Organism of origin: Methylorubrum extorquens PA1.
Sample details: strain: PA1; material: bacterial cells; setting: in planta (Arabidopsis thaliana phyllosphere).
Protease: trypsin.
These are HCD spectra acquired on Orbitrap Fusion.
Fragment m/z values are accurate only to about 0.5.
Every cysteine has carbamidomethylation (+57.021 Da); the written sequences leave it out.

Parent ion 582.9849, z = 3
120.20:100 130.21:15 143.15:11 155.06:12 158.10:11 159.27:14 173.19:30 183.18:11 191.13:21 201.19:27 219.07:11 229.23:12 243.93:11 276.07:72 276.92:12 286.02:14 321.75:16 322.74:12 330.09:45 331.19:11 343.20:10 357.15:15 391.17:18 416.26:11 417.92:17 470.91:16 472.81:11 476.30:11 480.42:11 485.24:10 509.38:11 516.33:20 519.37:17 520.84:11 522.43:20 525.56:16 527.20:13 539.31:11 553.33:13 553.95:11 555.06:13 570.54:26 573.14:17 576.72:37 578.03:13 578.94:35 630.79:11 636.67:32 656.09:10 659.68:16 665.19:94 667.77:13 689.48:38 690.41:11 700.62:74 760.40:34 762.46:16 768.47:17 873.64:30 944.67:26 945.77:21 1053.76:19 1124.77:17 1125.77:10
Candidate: EAFAGDIVALAGLKDTR (0.99)
Modifications: none
Molecular formula: C77H127N21O25
Calculated monoisotopic mass: 1745.9312 Da
Matched intensity: 51%
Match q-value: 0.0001
Protein: Elongation factor G (fusA, A9W4P8)
Organism: Methylorubrum extorquens
Stretches of unproven order: E1-A2, G12-L13, T16-R17
Peak annotations: 120.20 imm(F) | 173.19 a2 | 183.18 b2-H2O | 201.19 b2 | 276.07 y2 | 391.17 y3 | 472.81 y9++ | 476.30 b5 | 519.37 y4 | 520.84 b11-H2O++ | 522.43 y10++ | 578.94 y11++ | 636.67 y12++ | 665.19 y13++ | 689.48 y6 | 690.41 y6 isotope | 700.62 y14++ | 760.40 y7 | 873.64 y8 | 944.67 y9